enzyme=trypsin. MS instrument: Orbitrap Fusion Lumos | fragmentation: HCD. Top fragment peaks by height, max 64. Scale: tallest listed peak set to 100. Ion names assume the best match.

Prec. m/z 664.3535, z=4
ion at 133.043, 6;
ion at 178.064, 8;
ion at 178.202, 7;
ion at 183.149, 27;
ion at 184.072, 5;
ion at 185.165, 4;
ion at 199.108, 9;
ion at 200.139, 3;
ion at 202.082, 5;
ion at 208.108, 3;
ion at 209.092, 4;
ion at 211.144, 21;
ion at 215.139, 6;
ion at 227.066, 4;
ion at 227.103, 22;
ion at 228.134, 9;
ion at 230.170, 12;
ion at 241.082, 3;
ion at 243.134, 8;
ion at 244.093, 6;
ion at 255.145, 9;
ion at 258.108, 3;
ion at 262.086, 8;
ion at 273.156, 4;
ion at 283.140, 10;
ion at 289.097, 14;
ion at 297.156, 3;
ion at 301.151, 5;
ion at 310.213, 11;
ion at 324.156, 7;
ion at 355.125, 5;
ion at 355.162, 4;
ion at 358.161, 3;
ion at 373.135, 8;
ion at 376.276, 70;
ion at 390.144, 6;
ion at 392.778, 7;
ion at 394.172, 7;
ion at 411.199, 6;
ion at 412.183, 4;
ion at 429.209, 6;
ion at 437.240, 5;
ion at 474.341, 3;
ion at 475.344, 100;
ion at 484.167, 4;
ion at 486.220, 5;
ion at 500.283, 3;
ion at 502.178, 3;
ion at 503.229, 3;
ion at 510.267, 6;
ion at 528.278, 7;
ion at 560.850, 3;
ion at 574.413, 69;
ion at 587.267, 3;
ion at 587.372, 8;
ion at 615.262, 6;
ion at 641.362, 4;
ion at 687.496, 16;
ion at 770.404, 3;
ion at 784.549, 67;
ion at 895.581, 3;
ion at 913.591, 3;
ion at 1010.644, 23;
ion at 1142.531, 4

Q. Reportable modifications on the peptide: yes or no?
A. Yes, the peptide has carbamidomethylation on C14 and a TMT 6/10/11-plex tag on K22.

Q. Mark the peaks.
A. 376.276 = y1 | 475.344 = y2 | 574.413 = y3 | 687.496 = y4 | 784.549 = y5 | 392.778 = y5^2 | 913.591 = y6 | 1010.644 = y7 | 202.082 = b3 | 301.151 = b4 | 429.209 = b5 | 528.278 = b6 | 641.362 = b7 | 770.404 = b8 | 1142.531 = b11 | 895.581 = y6-H2O | 560.850 = y8-H2O^2 | 184.072 = b3-H2O | 283.140 = b4-H2O | 411.199 = b5-H2O | 412.183 = b5-NH3 | 510.267 = b6-H2O | 273.156 = a4 | 500.283 = a6 | 183.149 = int(PL-CO) | 199.108 = int(PE-CO) | 200.139 = int(VQ-CO) | 209.092 = int(PE-H2O) | 211.144 = int(PL) | 215.139 = int(LT) | 227.103 = int(PE) | 228.134 = int(VQ) | 243.134 = int(LE) | 244.093 = int(DQ) | 258.108 = int(QE) | 262.086 = int(TC(+57.02)) | 289.097 = int(C(+57.02)Q) | 310.213 = int(PLV) | 324.156 = int(PEP) | 355.125 = int(EDQ-H2O) | 355.162 = int(QPE) | 358.161 = int(LED) | 373.135 = int(EDQ) | 390.144 = int(TC(+57.02)Q) | 437.240 = int(PEPL) | 486.220 = int(LEDQ) | 502.178 = int(EDQE) | 503.229 = int(LTC(+57.02)Q) | 133.043 = imm C(cam) | 230.170 = intact tag

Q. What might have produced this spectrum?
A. GGSVQVLEDQELTC(+57.02)QPEPLVVK(+229.16) - 0.99

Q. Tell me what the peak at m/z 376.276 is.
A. m/z 376.276, ion y1, the last residue (K), charge 1+.

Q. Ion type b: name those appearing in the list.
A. b3, b4, b5, b6, b7, b8 and b11.

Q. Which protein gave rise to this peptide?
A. Selenium-binding protein 2 (Selenbp2, Q63836), residues 358 to 379; the same sequence is also encoded elsewhere (other genes: 1).